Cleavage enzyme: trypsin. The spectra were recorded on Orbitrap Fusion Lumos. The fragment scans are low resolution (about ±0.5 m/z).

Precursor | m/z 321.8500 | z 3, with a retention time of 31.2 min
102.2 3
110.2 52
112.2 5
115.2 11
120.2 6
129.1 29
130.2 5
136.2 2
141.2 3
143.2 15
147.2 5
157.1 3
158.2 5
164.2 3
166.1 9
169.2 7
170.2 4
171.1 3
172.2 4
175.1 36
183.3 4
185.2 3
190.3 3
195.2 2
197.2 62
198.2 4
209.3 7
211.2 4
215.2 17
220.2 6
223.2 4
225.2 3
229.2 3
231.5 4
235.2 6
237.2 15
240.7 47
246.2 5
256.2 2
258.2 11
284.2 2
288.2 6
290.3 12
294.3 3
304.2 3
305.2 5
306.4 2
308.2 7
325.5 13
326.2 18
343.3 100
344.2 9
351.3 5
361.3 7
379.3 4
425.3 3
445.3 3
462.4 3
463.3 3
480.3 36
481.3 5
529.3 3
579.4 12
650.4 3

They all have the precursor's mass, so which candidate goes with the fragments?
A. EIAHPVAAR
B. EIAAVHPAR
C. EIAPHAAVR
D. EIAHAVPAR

(B)

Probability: 99%
Fragment annotation:
Imm-H 110.2
y1 175.1
a2 215.2
y4^2 240.7
y2 246.2
y5^2 290.3
y6^2 325.5
y3 343.3
y4 480.3
y4 isotope 481.3
y5 579.4
y6 650.4